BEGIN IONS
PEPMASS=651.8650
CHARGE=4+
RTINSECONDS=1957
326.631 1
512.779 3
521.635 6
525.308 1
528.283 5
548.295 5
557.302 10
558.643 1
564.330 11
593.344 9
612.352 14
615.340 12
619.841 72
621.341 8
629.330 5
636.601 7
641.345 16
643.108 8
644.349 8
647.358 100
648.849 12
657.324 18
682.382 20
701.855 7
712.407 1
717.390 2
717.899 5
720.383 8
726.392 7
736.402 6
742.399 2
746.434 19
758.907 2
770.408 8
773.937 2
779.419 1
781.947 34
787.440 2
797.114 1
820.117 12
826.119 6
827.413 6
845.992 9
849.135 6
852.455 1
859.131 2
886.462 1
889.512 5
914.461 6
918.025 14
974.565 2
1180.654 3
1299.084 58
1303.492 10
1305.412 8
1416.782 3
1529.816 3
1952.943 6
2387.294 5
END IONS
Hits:
  RIEEELGSKAKFAGRSFRNPLAK [very strong]
PTMs: none; Formula: C115H190N36O33; Monoisotopic mass: 2603.4296 Da; Error: +0.5 ppm; Cleavages seen: 12 of 22; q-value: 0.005; Organism: Camelus dromedarius; Neutral mass: 2603.431 Da; Residues whose order the peaks leave open: R1-E4, F12-G14, R15-N19, P20-L21
Peak annotations: b9-H2O^2+ at 512.779, y14^3+ at 521.635, y5-NH3 at 525.308, b4 at 528.283, b10-H2O^2+ at 548.295, b10^2+ at 557.302, y15^3+ at 564.330, y16^3+ at 593.344, y17^3+ at 612.352, b11^2+ at 621.341, precursor-H2O^4+ at 647.358, b5 at 657.324, y12^2+ at 682.382, b19^3+ at 726.392, y13^2+ at 746.434, b14^2+ at 758.907, b6 at 770.408, y14^2+ at 781.947, b22^3+ at 820.117, b7 at 827.413, y15^2+ at 845.992, a8 at 886.462, y16^2+ at 889.512, b8 at 914.461, y17^2+ at 918.025, y18^2+ at 974.565, b21 at 2387.294

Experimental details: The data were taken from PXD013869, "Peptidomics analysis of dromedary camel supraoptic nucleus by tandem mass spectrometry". Sample source (organism): Camelus dromedarius. Sample details: run type: fraction series; material: supraoptic nucleus; setting: summer; extract: aqueous 2,5-dihydroxybenzoic acid extract, C18 HPLC fraction. Measurement was carried out with no protease digestion. Data were collected on impact HD.